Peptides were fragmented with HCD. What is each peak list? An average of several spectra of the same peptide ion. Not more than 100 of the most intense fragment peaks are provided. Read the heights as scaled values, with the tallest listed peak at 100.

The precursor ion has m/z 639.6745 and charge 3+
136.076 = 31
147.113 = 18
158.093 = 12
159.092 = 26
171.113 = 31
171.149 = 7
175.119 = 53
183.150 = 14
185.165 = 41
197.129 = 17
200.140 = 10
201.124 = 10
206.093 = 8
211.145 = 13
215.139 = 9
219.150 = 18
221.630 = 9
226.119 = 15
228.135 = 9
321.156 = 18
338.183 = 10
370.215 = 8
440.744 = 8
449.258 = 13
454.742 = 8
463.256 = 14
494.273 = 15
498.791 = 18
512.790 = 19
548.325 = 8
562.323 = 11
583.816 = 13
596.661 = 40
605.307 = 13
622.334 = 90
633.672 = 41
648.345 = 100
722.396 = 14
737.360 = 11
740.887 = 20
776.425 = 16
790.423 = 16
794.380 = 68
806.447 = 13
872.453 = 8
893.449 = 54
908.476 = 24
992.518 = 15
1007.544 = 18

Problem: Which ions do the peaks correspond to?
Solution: 175.12: y1+ +R, 338.18: y2+ +Y, 494.27: y4+ +GV, 622.33: y5+ +Q, 737.36: y6+ +D, 794.38: y7+ +G, 893.45: y8+ +V, 992.52: y9+ +V, 596.66: y15+++, 221.63: b3++ +ERR, 370.22: b6++ +PLS, 463.26: b7++ +W, 512.79: b8++ +V, 562.32: b9++ +V, 648.35: b11++ +GD, 740.89: b13++ +QG, 790.42: b14++ +V, 158.09: y1-NH3+, 321.16: y2-NH3+, 605.31: y5-NH3+, 722.40: b6-NH3+, 908.48: b7-NH3+, 454.74: b7-NH3++, 1007.54: b8-NH3+, 633.67: prec-H2O+++, 183.15: internal PL-CO, 201.12: internal LS, 211.15: internal PL, 136.08: Imm-Y, 159.09: Imm-W

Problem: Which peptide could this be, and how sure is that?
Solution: ERRPLSWVVGDQGVYR
How sure: near certain, 99%
Runners-up: none in contention